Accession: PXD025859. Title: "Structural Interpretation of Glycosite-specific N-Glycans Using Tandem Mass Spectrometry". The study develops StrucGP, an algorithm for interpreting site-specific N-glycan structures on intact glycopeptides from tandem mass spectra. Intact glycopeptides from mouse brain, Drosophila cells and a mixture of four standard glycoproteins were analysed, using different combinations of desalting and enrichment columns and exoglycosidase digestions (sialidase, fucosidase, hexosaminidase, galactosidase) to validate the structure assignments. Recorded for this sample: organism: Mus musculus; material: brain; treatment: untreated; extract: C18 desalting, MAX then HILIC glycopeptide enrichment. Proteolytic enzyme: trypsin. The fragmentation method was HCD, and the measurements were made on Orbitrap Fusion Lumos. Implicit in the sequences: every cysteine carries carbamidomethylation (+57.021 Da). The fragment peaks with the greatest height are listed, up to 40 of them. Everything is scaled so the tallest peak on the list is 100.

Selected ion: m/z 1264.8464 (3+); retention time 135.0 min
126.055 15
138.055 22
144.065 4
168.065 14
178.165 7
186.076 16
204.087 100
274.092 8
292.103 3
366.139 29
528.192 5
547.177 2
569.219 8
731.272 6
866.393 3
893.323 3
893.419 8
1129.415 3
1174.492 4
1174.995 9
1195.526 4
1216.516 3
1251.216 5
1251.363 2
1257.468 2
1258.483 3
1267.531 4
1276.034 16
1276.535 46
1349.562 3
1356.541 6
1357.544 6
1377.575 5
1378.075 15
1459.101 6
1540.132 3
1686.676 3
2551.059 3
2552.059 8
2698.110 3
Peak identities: no assignments
Putative peptide: unknown
Neutral mass: 3791.517 Da